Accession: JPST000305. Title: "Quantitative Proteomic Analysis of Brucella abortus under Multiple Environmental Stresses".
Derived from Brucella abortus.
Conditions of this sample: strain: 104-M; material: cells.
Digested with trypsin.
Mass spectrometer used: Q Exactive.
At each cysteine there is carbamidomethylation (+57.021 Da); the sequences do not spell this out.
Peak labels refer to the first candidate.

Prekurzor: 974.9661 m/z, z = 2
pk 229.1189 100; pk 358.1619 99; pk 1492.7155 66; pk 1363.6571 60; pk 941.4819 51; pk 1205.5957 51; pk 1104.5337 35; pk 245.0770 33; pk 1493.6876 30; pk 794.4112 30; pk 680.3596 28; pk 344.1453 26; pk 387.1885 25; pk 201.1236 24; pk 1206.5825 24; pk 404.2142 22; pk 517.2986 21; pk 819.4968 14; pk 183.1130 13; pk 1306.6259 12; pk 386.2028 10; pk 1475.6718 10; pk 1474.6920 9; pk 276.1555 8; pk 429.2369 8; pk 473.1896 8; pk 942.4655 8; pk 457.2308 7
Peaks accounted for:
276.1555 → y(2) +EK
404.2142 → y(3) +Q
517.2986 → y(4) +L
680.3596 → y(5) +Y
794.4112 → y(6) +N
941.4819 → y(7) +F
1104.5337 → y(8) +Y
1205.5957 → y(9) +T
1306.6259 → y(10) +T
1363.6571 → y(11) +G
1492.7155 → y(12) +E
229.1189 → b(2) +LD
358.1619 → b(3) +E
457.2308 → b(4) +V
386.2028 → y(3)-H2O
387.1885 → y(3)-NH3
1474.6920 → y(12)-H2O
1475.6718 → y(12)-NH3
201.1236 → a(2)
429.2369 → a(4)
245.0770 → int DE
344.1453 → int DEV
473.1896 → int DEVE
Proposed peptide: LDEVEGTTYFNYLQEK (confidence 0.99)
Modifications: none
Elemental formula: C88H129N19O31
Calculated mass: 1947.9102 Da
Mass error: +3.8 ppm
Explained intensity: 89%
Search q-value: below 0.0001
Protein match: Oligopeptide ABC transporter, periplasmic oligopeptide-binding protein (BruAb2_0685, Q577U2)
Residues: 401-416
Neutral mass: 1947.918 Da
Stretches of unproven order: L1-D2, E15-K16